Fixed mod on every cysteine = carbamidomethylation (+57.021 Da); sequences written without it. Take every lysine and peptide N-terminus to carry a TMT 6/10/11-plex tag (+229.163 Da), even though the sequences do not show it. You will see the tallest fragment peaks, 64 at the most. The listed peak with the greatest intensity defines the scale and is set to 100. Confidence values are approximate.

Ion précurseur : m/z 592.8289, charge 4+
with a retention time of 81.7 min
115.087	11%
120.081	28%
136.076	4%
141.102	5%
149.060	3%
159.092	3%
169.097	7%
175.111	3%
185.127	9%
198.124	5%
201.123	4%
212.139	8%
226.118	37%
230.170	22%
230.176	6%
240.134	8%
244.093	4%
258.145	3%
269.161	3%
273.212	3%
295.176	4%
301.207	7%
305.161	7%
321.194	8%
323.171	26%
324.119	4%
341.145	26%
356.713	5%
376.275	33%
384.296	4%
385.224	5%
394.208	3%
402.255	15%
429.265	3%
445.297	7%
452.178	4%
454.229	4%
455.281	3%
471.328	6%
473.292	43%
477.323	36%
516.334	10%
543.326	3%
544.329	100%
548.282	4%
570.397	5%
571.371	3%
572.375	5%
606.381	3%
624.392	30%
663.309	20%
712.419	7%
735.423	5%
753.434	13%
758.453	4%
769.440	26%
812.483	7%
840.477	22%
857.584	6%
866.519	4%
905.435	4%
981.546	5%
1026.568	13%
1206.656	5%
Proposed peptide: ATAAPAGAPPQPQDLEFTK
ID confidence: 0.99
Formula: C101[13C]8H172N24[15N]2O32
Explained intensity: 80%
Bonds covered: 14 of 18
Protein: Cytochrome b-c1 complex subunit 2, mitochondrial (UQCRC2, P22695)
Protein positions: 24-42
Organism: Homo sapiens
Residues whose order the peaks leave open: P5-A6, P9-Q11, P12-Q13
Peak assignments: immonium F 120.081 | internal AP-CO 141.102 | internal AP 169.097 | internal PQ-CO 198.124 | internal PQ 226.118 | tag ion 230.170 | internal AAP 240.134 | internal QD 244.093 | a1 273.212 | b1 301.207 | internal PPQ 323.171 | internal PQD 341.145 | y1 376.275 | internal APPQ 394.208 | b2 402.255 | a3 445.297 | internal PQDL 454.229 | b3-H2O 455.281 | b3 473.292 | y2 477.323 | a4 516.334 | b4 544.329 | internal PPQPQ 548.282 | y3-H2O 606.381 | y3 624.392 | internal PPQPQD 663.309 | b6 712.419 | y4-H2O 735.423 | y4 753.434 | b7 769.440 | a8 812.483 | b8 840.477 | y5 866.519 | y6 981.546 | y8 1206.656

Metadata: Origin (species): Homo sapiens. The sample: run type: fraction series; material: cells; fraction: 4. Digestion protease: trypsin. Measured on Q Exactive HF (HCD).